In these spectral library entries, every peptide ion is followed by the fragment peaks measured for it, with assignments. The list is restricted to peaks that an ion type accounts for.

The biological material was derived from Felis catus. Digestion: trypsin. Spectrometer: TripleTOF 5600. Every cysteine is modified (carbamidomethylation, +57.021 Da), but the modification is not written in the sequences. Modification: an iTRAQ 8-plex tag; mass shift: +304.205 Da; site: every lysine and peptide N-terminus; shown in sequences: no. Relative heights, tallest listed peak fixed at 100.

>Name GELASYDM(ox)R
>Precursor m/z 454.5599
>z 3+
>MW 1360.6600
136.076|18[immonium Y] 158.094|8[y1-NH3] 175.117|11[y1]
258.156|66[y2-CH4SO] 279.098|5[internal-YD] 322.153|16[y2]
362.231|52[b1] 373.184|17[y3-CH4SO] 437.181|12[y3]
463.276|38[a2] 491.274|100[b2] 576.355|7[a3]
600.248|4[y4] 604.368|13[b3] 623.276|50[y5-CH4SO]
687.271|9[y5]
$$$$
Confidence: secure, 99%

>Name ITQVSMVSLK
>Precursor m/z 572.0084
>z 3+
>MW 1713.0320
104.054|13[immonium M] 201.122|9[internal-SL] 305.211|36[cleaved tag]
418.294|81[b1] 451.312|100[y1] 501.328|31[b2-H2O]
519.342|26[b2] 564.395|27[y2] 619.403|10[a3]
629.398|13[b3-H2O] 647.395|71[b3] 651.428|48[y3]
746.474|9[b4] 815.492|31[b5-H2O] 833.493|26[b5]
946.540|10[b6-H2O]
$$$$
Confidence: probable, 90%

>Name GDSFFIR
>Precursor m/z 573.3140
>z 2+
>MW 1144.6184
112.088|6[immonium R-NH3] 158.093|11[y1-NH3] 175.118|37[y1]
288.203|7[y2] 362.227|12[b1] 477.257|21[b2]
564.290|10[b3] 669.369|59[y5] 784.386|12[y6]
1145.618|100[precursor]
$$$$
Confidence: secure, 98%